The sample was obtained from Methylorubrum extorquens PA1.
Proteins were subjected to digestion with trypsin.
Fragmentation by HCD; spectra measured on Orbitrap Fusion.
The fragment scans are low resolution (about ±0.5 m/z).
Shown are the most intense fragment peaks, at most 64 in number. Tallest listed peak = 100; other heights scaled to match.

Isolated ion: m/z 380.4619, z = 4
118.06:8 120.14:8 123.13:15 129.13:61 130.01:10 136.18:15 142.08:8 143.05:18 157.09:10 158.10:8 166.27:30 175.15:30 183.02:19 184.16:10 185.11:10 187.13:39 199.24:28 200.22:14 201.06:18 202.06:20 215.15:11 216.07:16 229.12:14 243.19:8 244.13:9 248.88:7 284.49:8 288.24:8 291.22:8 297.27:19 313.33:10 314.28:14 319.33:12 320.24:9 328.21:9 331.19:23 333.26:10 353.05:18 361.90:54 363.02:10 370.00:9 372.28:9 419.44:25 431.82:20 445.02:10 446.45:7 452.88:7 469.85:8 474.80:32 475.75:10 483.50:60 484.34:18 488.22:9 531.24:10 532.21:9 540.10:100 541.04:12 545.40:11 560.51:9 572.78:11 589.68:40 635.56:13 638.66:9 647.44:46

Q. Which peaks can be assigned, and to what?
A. y8^2 540.10, y7^2 483.50, y5^2 361.90, y9^2 589.68, y1 175.15, a2 199.24, y6^2 419.44, y2 331.19, a3 or y2-17 314.28, Imm-F 120.14, y3 446.45

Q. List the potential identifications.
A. LLDVIKDEFDRR
Estimated probability: 99%

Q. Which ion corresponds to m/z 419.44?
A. The ion observed at m/z 419.44 is y6^2. It represents the last 6 residues (DEFDRR), charge 2+.

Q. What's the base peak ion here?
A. The ion observed at m/z 540.10 is y8^2. It represents the last 8 residues (IKDEFDRR), charge 2+.

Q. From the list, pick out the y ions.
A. y1, y2, y3, y5, y6, y7, y8 and y9.